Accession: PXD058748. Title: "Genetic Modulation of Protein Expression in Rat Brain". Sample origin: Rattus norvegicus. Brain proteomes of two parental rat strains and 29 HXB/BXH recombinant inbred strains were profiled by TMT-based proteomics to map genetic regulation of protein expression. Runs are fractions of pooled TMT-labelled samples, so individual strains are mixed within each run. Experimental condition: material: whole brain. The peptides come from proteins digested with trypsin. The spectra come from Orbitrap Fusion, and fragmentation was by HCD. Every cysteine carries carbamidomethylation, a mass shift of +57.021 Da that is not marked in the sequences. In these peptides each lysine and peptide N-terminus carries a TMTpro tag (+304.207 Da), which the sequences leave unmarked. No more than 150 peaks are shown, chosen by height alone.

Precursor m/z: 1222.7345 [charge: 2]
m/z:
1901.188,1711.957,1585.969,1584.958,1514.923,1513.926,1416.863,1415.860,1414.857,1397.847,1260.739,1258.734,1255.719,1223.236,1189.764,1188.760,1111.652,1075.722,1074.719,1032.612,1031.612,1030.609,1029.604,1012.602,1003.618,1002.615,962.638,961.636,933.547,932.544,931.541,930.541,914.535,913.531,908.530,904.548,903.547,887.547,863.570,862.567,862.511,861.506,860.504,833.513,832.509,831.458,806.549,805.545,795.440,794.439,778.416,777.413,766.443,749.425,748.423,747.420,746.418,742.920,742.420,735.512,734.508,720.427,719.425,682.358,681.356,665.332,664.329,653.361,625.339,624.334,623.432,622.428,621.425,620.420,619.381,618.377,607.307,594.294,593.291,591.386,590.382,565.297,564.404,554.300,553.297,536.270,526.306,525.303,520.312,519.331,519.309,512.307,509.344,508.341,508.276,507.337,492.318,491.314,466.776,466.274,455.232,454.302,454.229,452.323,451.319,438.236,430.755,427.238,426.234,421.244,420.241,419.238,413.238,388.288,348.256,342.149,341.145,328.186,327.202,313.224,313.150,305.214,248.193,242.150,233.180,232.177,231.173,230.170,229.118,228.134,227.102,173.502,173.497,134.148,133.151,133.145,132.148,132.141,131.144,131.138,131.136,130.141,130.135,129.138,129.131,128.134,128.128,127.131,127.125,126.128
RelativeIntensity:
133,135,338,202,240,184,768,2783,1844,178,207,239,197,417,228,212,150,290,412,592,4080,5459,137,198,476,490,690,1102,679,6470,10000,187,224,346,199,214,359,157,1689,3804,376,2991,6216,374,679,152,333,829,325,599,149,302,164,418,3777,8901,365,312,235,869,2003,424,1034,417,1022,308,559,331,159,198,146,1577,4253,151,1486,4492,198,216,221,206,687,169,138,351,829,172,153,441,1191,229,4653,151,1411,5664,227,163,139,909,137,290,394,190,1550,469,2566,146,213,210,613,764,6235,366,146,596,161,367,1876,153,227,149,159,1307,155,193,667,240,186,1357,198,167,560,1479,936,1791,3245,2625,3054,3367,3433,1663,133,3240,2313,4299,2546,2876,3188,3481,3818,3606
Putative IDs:
  DVVEIAVPENLVGAILGK (confidence 99%)
Mods: only the fixed ones; Molecular formula: C99[13C]14H192N22[15N]4O32; Calculated monoisotopic mass: 2443.4547 Da; Precursor mass error: -0.1 ppm; Explained intensity: 90%; Backbone bonds with an ion: 16 of 17; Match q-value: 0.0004; Organism: Rattus norvegicus; Order taken from the database: P8-E9
Fragment matches:
451.319  y1+
508.341  y2+
621.425  y3+
734.508  y4+
805.545  y5+
862.567  y6+
961.636  y7+
1074.719  y8+
1188.760  y9+
1414.857  y11+
1513.926  y12+
1584.958  y13+
420.241  b1+
519.309  b2+
618.377  b3+
747.420  b4+
860.504  b5+
931.541  b6+
1030.609  b7+
913.531  b6-H2O+
1012.602  b7-H2O+
491.314  a2+
590.382  a3+
719.425  a4+
832.509  a5+
903.547  a6+
1002.615  a7+
227.102  PE internal
228.134  NL internal
229.118  VE internal
242.150  GAI internal
327.202  NLV internal
328.186  VVE internal
341.145  PEN internal
413.238  VEIA internal
454.229  PENL internal
553.297  PENLV internal
305.214  intact tag
126.128  reporter ion
127.125  reporter ion
127.131  reporter ion
128.128  reporter ion
128.134  reporter ion
129.131  reporter ion
129.138  reporter ion
130.135  reporter ion
130.141  reporter ion
131.136  reporter ion
131.138  reporter ion
131.144  reporter ion
132.141  reporter ion
132.148  reporter ion
133.145  reporter ion
133.151  reporter ion
134.148  reporter ion
342.149  PEN internal isotope
421.244  b1+ isotope
452.323  y1+ isotope
455.232  PENL internal isotope
492.318  a2+ isotope
509.344  y2+ isotope
520.312  b2+ isotope
554.300  PENLV internal isotope
591.386  a3+ isotope
619.381  b3+ isotope
622.428  y3+ isotope
623.432  y3+ 2nd isotope
720.427  a4+ isotope
735.512  y4+ isotope
748.423  b4+ isotope
749.425  b4+ 2nd isotope
806.549  y5+ isotope
833.513  a5+ isotope
861.506  b5+ isotope
862.511  b5+ 2nd isotope
863.570  y6+ isotope
904.548  a6+ isotope
914.535  b6-H2O+ isotope
932.544  b6+ isotope
933.547  b6+ 2nd isotope
962.638  y7+ isotope
1003.618  a7+ isotope
1031.612  b7+ isotope
1032.612  b7+ 2nd isotope
1075.722  y8+ isotope
1189.764  y9+ isotope
1415.860  y11+ isotope
1416.863  y11+ 2nd isotope
1514.923  y12+ isotope
1585.969  y13+ isotope